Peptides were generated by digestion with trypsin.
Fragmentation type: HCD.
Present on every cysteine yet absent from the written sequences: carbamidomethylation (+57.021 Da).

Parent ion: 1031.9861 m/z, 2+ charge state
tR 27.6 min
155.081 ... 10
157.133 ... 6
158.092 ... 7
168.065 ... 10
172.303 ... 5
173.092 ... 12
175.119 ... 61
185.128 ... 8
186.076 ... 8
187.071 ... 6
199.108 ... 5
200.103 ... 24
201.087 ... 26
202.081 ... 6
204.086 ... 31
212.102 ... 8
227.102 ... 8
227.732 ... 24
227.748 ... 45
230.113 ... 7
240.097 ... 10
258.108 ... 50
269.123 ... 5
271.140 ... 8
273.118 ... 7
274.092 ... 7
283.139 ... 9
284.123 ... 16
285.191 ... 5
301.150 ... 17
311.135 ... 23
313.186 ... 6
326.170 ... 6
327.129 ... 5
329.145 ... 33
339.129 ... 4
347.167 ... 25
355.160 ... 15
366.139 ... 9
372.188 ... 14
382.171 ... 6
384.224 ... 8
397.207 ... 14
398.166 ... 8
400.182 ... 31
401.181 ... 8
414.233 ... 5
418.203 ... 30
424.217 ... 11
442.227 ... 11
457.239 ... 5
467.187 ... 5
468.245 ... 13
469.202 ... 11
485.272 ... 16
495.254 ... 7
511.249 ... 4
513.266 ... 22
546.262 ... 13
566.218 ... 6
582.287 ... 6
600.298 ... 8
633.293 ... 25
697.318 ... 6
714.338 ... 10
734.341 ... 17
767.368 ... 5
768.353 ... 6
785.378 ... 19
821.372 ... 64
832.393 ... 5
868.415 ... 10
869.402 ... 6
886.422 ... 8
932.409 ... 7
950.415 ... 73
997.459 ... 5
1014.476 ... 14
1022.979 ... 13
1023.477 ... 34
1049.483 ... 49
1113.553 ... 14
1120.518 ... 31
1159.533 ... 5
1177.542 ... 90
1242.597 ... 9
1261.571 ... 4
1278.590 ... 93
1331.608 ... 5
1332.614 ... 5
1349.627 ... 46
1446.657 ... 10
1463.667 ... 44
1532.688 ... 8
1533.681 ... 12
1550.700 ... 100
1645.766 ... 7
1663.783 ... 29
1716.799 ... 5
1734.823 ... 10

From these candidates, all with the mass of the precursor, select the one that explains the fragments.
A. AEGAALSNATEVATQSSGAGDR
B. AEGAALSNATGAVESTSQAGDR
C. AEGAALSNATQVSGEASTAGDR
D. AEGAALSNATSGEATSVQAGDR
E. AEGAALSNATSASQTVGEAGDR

B
The counts of b and y ions that match are 22 for A, 32 for B, 26 for C, 25 for D and 22 for E.

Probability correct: 0.99
Marked peaks: 175.119 [y1+]; 347.167 [y3+]; 418.203 [y4+]; 546.262 [y5+]; 633.293 [y6+]; 734.341 [y7+]; 821.372 [y8+]; 950.415 [y9+]; 1049.483 [y10+]; 1120.518 [y11+]; 1177.542 [y12+]; 1278.590 [y13+]; 1349.627 [y14+]; 1463.667 [y15+]; 1550.700 [y16+]; 1663.783 [y17+]; 832.393 [y17++]; 1734.823 [y18+]; 201.087 [b2+]; 258.108 [b3+]; 329.145 [b4+]; 400.182 [b5+]; 513.266 [b6+]; 600.298 [b7+]; 714.338 [b8+]; 785.378 [b9+]; 886.422 [b10+]; 1014.476 [b12+]; 1113.553 [b13+]; 1242.597 [b14+]; 1645.766 [b18+]; 1716.799 [b19+]; 158.092 [y1-NH3+]; 273.118 [y2-NH3+]; 401.181 [y4-NH3+]; 932.409 [y9-H2O+]; 1159.533 [y12-H2O+]; 1261.571 [y13-NH3+]; 1331.608 [y14-H2O+]; 1532.688 [y16-H2O+]; 1533.681 [y16-NH3+]; 240.097 [b3-H2O+]; 311.135 [b4-H2O+]; 382.171 [b5-H2O+]; 495.254 [b6-H2O+]; 582.287 [b7-H2O+]; 697.318 [b8-NH3+]; 767.368 [b9-H2O+]; 768.353 [b9-NH3+]; 868.415 [b10-H2O+]; 869.402 [b10-NH3+]; 997.459 [b12-NH3+]; 173.092 [a2+]; 230.113 [a3+]; 301.150 [a4+]; 372.188 [a5+]; 485.272 [a6+]; 1022.979 [precursor-H2O++]; 1023.477 [precursor-NH3++]; 157.133 [internal AL-CO]; 185.128 [internal AL]; 187.071 [internal EG]; 200.103 [internal QA]; 202.081 [internal SN]; 313.186 [internal GAAL]; 1332.614 [y14-H2O+ M+1]